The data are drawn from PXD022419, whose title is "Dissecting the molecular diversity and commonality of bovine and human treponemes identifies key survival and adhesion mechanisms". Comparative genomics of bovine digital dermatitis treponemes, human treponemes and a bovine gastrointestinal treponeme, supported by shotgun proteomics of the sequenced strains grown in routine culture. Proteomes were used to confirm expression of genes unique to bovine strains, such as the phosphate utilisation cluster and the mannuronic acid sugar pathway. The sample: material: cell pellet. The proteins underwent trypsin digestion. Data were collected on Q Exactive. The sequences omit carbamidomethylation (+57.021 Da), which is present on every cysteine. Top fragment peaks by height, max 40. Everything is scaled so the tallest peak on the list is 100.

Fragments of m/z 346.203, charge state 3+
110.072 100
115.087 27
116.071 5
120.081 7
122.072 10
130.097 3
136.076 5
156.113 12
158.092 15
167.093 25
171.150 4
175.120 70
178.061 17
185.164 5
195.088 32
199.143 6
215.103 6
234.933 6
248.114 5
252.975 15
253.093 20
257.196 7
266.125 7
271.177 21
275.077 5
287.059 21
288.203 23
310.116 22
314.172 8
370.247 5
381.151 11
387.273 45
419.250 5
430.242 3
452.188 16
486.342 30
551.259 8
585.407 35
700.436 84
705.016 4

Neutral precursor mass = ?
It comes to 1035.587 Da, via (m/z − 1.00728) × 3.

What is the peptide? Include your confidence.
- AAGHDVVVLR (confident, 99%)

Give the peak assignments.
110.072: imm(H), 115.087: a2, 158.092: y1-NH3, 167.093: internal GH-CO, 171.150: internal VV-CO, 175.120: y1, 195.088: internal GH, 199.143: internal VV, 215.103: internal DV, 253.093: internal HD, 266.125: internal AGH, 271.177: y2-NH3, 288.203: y2, 310.116: internal GHD, 314.172: internal DVV, 370.247: y3-NH3, 381.151: internal AGHD, 387.273: y3, 419.250: y7++, 452.188: b5, 486.342: y4, 551.259: b6, 585.407: y5, 700.436: y6